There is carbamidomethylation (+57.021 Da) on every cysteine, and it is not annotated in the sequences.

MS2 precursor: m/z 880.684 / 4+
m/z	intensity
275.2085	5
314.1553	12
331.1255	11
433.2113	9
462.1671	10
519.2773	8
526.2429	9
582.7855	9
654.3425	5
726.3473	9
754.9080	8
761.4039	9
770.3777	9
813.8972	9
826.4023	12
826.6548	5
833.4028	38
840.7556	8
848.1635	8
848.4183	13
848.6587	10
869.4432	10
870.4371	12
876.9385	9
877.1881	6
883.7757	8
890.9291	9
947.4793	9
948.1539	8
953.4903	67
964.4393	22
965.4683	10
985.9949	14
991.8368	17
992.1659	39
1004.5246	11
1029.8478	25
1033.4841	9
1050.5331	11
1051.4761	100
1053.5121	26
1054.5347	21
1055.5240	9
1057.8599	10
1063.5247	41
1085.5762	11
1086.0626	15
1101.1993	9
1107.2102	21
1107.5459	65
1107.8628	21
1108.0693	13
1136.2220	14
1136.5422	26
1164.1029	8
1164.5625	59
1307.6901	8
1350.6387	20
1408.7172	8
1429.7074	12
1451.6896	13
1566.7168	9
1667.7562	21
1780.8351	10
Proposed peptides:
#1 LSMTNDPLEAARGGNVLITDTWISMGQEDEKK (confidence 0.99)
Mods: none | Molecular formula: C149H243N41O53S2 | Share of listed intensity explained: 66% | Bonds covered: 18 of 31 | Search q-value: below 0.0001 | Protein: Ornithine transcarbamylase, mitochondrial (Otc, P11725) | Location: 244-275 | Protein's organism: Mus musculus | Residues the ladder does not order: P7-V16, G26-E28, D29-E30
Assigned peaks: y2 = 275.2085, b3-H2O = 314.1553, internal TND = 331.1255, b4 = 433.2113, internal MTND = 462.1671, y4 = 519.2773, y9^2 = 526.2429, y10^2 = 582.7855, y12^2 = 726.3473, b16^2 = 813.8972, y7 = 833.4028, b17^2 = 870.4371, y15^2 = 890.9291, y16^2 = 947.4793, y26^3 = 953.4903, y8 = 964.4393, y27^3 = 991.8368, y27^3+i = 992.1659, y28^3 = 1029.8478, y9 = 1051.4761, y29^3 = 1063.5247, y30^3 = 1107.2102, y30^3+i = 1107.5459, y31^3 = 1136.2220, y10 = 1164.5625, y11 = 1350.6387, y26^2 = 1429.7074, y12 = 1451.6896, y13 = 1566.7168, y14 = 1667.7562, y15 = 1780.8351

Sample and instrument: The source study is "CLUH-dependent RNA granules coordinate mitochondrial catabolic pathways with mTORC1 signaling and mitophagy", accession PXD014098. The sample is from Mus musculus. Experimental condition: material: primary hepatocytes; genotype: liver-specific Cluh knockout. The digesting enzyme was trypsin. Instrument used: Q Exactive. Fragmentation used: HCD.